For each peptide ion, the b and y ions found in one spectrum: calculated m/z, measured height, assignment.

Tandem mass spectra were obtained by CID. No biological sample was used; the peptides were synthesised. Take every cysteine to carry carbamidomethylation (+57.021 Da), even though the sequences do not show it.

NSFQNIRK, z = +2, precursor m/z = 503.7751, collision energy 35
147.113=3 (y1)
202.082=13 (b2)
265.674=1 (y4++)
303.214=21 (y2)
329.703=3 (y5++)
349.151=30 (b3)
403.238=100 (y6++)
416.298=12 (y3)
430.722=6 (b7++)
446.754=89 (y7++)
477.209=20 (b4)
530.341=43 (y4)
591.252=3 (b5)
658.399=65 (y5)
704.336=6 (b6)
805.468=37 (y6)
860.437=25 (b7)
892.500=3 (y7)

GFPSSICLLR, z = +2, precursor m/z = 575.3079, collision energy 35
175.119=1 (y1)
205.097=1 (b2)
288.203=1 (y2)
302.150=1 (b3)
337.705=1 (y5++)
381.221=1 (y6++)
389.182=1 (b4)
401.287=1 (y3)
473.263=100 (y8++)
476.214=1 (b5)
546.797=5 (y9++)
561.318=5 (y4)
589.298=2 (b6)
674.402=1 (y5)
749.329=1 (b7)
761.434=2 (y6)
848.466=2 (y7)
862.413=1 (b8)
945.519=6 (y8)
975.497=2 (b9)

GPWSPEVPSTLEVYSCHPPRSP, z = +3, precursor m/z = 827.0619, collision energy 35
341.161=3 (b3)
345.688=1 (y6++)
428.193=5 (b4)
469.219=1 (y8++)
525.246=1 (b5)
550.751=1 (y9++)
553.309=3 (y5)
600.285=1 (y10++)
654.288=1 (b6)
690.368=1 (y6)
721.348=1 (y12++)
753.357=3 (b7)
815.388=4 (y14++)
850.399=1 (y7)
850.409=1 (b8)
863.914=15 (y15++)
913.449=4 (y16++)
937.431=1 (y8)
937.441=1 (b9)
963.938=1 (b17++)
977.970=5 (y17++)
1012.465=1 (b18++)
1026.496=100 (y18++)
1038.489=1 (b10)
1060.991=1 (b19++)
1070.012=32 (y19++)
1100.494=1 (y9)
1151.573=1 (b11)
1163.052=8 (y20++)
1182.557=1 (b21++)
1199.563=1 (y10)
1211.578=1 (y21++)
1280.616=1 (b12)
1328.605=1 (y11)
1629.769=1 (y14)
1629.780=1 (b15)
1726.822=1 (y15)

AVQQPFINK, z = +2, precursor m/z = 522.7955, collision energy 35
147.113=1 (y1)
171.113=9 (b2)
261.156=15 (y2)
261.158=15 (y4++)
299.171=24 (b3)
309.684=6 (y5++)
374.240=8 (y3)
427.230=26 (b4)
437.743=100 (y7++)
487.277=9 (y8++)
618.361=71 (y5)
671.351=6 (b6)
746.420=34 (y6)
784.435=13 (b7)
874.478=23 (y7)
898.478=17 (b8)
973.547=1 (y8)